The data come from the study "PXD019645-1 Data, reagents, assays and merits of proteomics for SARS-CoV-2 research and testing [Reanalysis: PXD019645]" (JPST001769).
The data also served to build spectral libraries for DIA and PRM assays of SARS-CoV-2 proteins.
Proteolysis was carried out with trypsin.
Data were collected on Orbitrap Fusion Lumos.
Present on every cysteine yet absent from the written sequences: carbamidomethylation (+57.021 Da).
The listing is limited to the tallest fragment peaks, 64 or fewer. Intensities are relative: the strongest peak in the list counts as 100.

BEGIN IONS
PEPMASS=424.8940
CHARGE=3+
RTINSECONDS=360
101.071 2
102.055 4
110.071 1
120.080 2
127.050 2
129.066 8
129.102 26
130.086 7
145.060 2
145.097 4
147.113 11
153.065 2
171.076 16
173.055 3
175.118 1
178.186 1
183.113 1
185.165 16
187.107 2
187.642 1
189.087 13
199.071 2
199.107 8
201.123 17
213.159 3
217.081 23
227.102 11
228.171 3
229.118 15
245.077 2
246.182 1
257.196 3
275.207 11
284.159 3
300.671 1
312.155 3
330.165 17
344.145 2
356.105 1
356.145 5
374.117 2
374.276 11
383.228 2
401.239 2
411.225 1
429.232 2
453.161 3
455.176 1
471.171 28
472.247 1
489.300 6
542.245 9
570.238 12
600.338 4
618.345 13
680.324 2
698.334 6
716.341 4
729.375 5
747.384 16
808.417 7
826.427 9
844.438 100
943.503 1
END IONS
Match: TDLVPEEDVKK
Confidence: 0.99
Close rivals: none in contention
PTMs: none
Monoisotopic mass: 1271.6609 Da
Precursor error: -0.6 ppm
Intensity explained: 84%
Bond coverage: 9 of 10
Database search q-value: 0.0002
Order not shown by the fragments: T1-D2
Identified fragments: y1 = 147.113 | y2 = 275.207 | y3 = 374.276 | y3 2+ = 187.642 | y4 = 489.300 | y5 = 618.345 | y6 = 747.384 | y7 = 844.438 | y8 = 943.503 | b2 = 217.081 | b3 = 330.165 | b4 = 429.232 | y1-H2O = 129.102 | y1-NH3 = 130.086 | y2-H2O = 257.196 | y5-H2O = 600.338 | y5-H2O 2+ = 300.671 | y6-H2O = 729.375 | y7-H2O = 826.427 | b2-H2O = 199.071 | b3-H2O = 312.155 | b4-H2O = 411.225 | a2 = 189.087 | a4 = 401.239 | int(LV-CO) = 185.165 | int(PE-CO) = 199.107 | int(DL-CO) = 201.123 | int(LV) = 213.159 | int(PE) = 227.102 | int(VK) = 228.171 | int(DL) = 229.118 | int(ED) = 245.077 | int(EDV) = 344.145 | int(EED-H2O) = 356.105 | int(PEE) = 356.145 | int(EED) = 374.117 | int(PEED) = 471.171 | int(PEEDV) = 570.238 | int(PEEDVK) = 698.334 | imm E = 102.055